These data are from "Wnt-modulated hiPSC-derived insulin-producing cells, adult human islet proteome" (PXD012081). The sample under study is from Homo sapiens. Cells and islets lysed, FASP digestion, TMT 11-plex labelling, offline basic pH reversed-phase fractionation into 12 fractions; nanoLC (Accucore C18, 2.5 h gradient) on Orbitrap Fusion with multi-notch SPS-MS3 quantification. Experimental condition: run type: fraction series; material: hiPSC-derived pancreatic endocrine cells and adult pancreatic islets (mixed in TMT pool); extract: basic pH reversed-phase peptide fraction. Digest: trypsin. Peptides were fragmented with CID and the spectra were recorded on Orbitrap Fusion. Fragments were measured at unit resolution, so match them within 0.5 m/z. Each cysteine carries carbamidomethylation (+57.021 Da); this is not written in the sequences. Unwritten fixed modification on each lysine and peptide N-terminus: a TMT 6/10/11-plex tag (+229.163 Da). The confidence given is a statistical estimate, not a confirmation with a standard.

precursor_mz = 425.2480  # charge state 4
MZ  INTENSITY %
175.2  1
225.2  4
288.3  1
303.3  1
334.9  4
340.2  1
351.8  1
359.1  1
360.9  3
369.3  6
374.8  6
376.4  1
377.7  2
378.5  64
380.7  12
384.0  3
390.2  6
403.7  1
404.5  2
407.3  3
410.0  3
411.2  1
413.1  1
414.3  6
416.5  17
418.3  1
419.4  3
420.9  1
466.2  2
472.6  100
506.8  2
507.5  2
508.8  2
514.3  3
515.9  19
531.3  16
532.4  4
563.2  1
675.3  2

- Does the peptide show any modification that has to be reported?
  Negative.

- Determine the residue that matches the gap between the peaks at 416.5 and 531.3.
  Spacing 114.8 -> aspartate (D), residue mass 115.0.

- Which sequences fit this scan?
  AKLGDSHDLQR (prob. 99%)

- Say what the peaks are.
  334.9 y5^2
369.3 y6-18^2
378.5 y6^2
416.5 y3
472.6 b5^2
514.3 y4-17
515.9 b6^2
531.3 y4
532.4 y4 M+1